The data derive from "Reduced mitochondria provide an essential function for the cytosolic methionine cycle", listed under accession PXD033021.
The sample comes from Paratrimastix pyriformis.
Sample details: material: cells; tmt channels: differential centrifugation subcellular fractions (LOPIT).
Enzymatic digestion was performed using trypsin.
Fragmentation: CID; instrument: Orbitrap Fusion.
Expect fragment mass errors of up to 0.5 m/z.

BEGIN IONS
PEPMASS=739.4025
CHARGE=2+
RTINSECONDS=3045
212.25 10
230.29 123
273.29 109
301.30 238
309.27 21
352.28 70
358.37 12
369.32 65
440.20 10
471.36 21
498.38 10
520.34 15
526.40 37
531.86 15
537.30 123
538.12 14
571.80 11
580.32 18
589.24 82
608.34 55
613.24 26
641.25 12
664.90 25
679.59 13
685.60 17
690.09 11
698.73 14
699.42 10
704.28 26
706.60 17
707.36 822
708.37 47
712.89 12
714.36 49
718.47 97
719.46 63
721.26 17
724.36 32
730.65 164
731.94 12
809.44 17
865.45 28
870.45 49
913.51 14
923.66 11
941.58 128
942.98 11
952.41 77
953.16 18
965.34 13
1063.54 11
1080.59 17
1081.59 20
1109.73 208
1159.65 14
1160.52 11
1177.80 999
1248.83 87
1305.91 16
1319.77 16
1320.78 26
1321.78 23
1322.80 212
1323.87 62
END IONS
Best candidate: [TMT6plex]-APQSEQAPAPPR
How sure: secure, 99%
PTMs: a TMT 6/10/11-plex tag on the N-terminus | Theoretical neutral mass: 1476.7888 Da | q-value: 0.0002 | Source protein: T-complex protein 1 subunit eta (PAPYR_10108, A0ABQ8U6R9) | Measured neutral mass: 1476.790 Da | Order not fixed by the main ion series: P2-Q3, E5-Q6, P8-A9, P10-R12
Fragment annotation: a1 (273.29), b1 (301.30), y3-NH3 (352.28), y3 (369.32), b3 (526.40), y5 (537.30), y5 iso1 (538.12), y11²⁺ (589.24), y6 (608.34), b4 (613.24), a5 (714.36), y7-H2O (718.47), b5-H2O (724.36), p-H2O²⁺ (730.65), y8 (865.45), b6 (870.45), b7 (941.58), y9 (952.41), b9 (1109.73), y11 (1177.80)